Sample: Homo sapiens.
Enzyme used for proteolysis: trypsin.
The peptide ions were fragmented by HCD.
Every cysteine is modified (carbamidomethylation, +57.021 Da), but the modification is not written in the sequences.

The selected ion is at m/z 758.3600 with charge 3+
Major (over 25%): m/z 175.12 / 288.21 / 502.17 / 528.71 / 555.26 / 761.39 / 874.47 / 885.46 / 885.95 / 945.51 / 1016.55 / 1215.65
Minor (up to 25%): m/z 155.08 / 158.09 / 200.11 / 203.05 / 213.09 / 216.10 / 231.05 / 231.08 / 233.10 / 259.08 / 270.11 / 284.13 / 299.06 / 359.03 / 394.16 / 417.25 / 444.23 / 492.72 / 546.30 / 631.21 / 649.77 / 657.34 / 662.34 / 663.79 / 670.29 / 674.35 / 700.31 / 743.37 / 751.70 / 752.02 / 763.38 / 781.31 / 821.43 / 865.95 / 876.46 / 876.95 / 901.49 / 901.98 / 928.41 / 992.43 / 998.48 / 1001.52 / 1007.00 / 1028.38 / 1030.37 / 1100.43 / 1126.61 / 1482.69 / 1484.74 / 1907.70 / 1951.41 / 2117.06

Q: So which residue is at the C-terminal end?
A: Arginine [R].

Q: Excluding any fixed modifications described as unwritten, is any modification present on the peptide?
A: No reportable modification.

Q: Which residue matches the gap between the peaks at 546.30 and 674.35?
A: Between the peaks lies a gap of 128.05, matching glutamine (Q), for which the residue mass is 128.06.

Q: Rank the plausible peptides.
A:
#1 MEQDERGPDAQAAISQEELR (0.99)

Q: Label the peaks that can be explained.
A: int(GP) 155.08, y1-NH3 158.09, y1 175.12, int(AQ) 200.11, int(PD) 213.09, int(SQ) 216.10, a2 233.10, int(GPD) 270.11, int(PDA) 284.13, y2 288.21, y3 417.25, y4 546.30, y5-NH3 657.34, y5 674.35, b13^2 700.31, y6-H2O 743.37, y6 761.39, y7 874.47, y16-H2O^2 876.46, y16-NH3^2 876.95, y16^2 885.46, y16^2 13C 885.95, y8 945.51, y18-NH3^2 998.48, y18^2 1007.00, y9 1016.55, y10-H2O 1126.61, y11 1215.65, y14 1484.74

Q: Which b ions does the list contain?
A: b13.

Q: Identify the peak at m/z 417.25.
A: m/z 417.25 = y3; the last 3 residues (ELR), charge 1+.

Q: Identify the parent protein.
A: Visual system homeobox 2 (VSX2, P58304), residues 283 to 302.